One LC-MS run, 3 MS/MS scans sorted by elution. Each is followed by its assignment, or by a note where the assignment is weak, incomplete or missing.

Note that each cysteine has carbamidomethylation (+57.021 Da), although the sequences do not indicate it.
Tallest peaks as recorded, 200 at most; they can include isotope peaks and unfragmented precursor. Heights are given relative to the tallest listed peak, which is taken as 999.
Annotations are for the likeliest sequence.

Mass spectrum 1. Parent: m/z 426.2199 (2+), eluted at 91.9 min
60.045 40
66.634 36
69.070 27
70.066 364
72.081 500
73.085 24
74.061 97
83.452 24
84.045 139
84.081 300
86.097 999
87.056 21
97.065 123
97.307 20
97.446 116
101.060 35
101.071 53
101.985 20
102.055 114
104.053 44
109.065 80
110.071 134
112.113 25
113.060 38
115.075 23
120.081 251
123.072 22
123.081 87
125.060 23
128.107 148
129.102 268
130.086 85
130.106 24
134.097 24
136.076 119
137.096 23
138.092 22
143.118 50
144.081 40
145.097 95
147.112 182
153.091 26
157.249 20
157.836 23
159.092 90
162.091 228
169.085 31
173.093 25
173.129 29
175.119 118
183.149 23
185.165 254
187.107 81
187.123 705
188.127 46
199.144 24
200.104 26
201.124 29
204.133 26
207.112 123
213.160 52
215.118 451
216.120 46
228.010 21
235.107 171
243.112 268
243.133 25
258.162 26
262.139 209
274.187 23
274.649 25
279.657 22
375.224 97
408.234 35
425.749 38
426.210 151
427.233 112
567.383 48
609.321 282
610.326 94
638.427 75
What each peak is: nothing assigned
Matches: no peptide assigned

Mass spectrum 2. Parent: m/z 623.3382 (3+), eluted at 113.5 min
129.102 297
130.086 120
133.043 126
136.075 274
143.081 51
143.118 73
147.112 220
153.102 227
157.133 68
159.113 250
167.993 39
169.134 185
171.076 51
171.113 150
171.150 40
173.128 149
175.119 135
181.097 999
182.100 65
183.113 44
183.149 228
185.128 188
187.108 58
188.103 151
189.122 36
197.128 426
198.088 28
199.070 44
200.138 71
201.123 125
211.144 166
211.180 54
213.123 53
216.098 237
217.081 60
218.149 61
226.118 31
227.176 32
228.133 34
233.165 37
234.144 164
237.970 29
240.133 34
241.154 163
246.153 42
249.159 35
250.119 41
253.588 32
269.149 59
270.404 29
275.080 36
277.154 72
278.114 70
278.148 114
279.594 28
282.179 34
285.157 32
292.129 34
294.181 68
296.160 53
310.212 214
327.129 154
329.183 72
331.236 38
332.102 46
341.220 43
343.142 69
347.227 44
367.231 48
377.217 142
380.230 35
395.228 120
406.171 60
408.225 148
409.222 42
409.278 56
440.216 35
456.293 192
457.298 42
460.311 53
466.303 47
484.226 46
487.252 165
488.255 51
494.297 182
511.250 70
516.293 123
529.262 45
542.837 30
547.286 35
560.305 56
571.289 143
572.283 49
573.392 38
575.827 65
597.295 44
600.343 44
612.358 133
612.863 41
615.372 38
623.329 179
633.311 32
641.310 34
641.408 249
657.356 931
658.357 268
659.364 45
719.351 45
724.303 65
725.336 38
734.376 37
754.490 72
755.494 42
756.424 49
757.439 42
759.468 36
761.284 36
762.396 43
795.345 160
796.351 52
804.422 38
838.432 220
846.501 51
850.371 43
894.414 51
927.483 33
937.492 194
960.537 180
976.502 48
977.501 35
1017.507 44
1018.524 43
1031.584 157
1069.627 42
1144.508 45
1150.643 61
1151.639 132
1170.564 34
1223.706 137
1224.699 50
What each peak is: 175.119: y1 +R, 246.153: y2 +A, 456.293: y4 +PL, 641.408: y6 +GK, 754.490: y7 +L, 1069.627: y10 +SDL, 1223.706: y12 +GP, 612.358: y12^2+, 201.123: b2 +LS, 183.113: b2-18, 343.142: b3-18, 173.128: a2, 133.043: Imm-C(cam), 457.298: y4 isotope, 612.863: y12^2+ isotope, 755.494: y7 isotope
Matches: {"LSCNGLGPSDLLGKPLAR": "90%"}
Modified residues: only the fixed ones | Monoisotopic mass: 1866.9986 Da | Error: -3.1 ppm | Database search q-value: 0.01 | Order taken from the database: L1-S2, C3-L6, G7-P8, S9-L11, G13-K14, P15-L16

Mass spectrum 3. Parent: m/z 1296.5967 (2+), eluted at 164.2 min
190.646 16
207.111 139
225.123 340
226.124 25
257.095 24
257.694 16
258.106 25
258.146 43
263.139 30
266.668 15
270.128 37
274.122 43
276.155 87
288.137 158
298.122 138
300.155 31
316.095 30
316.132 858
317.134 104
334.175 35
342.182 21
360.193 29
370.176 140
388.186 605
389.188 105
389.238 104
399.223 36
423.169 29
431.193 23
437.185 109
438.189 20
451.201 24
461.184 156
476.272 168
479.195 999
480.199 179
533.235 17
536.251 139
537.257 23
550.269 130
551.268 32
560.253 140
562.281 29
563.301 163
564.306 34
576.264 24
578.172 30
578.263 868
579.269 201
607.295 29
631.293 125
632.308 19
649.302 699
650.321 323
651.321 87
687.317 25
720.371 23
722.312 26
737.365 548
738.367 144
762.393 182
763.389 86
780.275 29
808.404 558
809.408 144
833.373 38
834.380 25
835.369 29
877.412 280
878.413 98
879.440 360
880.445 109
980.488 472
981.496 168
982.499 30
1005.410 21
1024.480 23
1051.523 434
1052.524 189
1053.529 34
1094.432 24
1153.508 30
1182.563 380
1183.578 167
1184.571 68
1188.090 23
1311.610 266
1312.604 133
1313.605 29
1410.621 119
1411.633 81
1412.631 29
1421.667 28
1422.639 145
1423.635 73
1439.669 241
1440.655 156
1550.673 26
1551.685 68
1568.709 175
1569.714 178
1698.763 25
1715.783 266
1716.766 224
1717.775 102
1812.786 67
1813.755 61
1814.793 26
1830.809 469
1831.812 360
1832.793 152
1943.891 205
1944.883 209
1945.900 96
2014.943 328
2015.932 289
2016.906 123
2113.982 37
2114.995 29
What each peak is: nothing assigned
Matches: unknown

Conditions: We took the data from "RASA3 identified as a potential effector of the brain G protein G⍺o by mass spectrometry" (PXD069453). Taxonomy: Mus musculus. The study asks whether activated Gαo directly binds effector proteins in the brain. Gαo complexes were immunopurified from mouse brain lysates pretreated with GDP or GTPγS, with control IgG immunoprecipitations as negative controls, in triplicate, and analysed by LC-MS/MS to find proteins enriched with active Gαo. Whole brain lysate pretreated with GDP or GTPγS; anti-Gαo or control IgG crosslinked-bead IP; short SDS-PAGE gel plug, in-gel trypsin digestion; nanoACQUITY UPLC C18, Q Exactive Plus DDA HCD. Experimental condition: material: whole brain lysate immunoprecipitate; treatment: anti-Gαo IP, GDP; dose: 100 µM nucleotide; extract: gel plug in-gel tryptic digest. The peptides result from digestion with trypsin. Run on Q Exactive Plus, fragmented with HCD.